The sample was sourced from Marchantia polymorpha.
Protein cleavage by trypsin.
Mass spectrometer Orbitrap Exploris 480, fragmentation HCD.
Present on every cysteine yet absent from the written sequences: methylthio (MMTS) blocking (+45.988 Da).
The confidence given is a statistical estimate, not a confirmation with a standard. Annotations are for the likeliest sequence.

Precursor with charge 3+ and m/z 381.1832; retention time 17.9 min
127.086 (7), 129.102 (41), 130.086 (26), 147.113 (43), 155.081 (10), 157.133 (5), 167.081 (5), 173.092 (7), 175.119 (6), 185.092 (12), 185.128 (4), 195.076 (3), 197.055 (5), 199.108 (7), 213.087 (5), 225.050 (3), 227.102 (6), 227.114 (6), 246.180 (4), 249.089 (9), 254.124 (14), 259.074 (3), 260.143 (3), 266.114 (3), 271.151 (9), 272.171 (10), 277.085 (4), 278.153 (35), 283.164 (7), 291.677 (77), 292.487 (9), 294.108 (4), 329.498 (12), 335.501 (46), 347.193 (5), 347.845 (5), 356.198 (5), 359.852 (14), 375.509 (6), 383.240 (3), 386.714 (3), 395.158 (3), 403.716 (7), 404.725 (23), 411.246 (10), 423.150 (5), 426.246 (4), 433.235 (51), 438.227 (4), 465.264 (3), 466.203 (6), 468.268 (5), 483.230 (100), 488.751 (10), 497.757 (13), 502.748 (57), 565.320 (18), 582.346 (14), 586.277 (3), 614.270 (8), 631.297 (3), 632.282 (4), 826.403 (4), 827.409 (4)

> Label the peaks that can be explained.
175.119 → y1 +R
272.171 → y2 +P
582.346 → y5 +PGR
291.677 → y5^2
356.198 → y6^2 +E
404.725 → y7^2 +P
433.235 → y8^2 +G
497.757 → y9^2 +E
277.085 → b2 +M[Oxidation]E
411.246 → y3-NH3
468.268 → y4-NH3
565.320 → y5-NH3
283.164 → y5-NH3^2
347.193 → y6-H2O^2
488.751 → y9-H2O^2
213.087 → b2-CH4SO
259.074 → b2-H2O
249.089 → a2
359.852 → precursor-CH4SO^3
375.509 → precursor-NH3^3

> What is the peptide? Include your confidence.
M[Oxidation]EGPEPGRPR (99%)

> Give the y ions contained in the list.
y1, y2, y5, y6, y7, y8 and y9.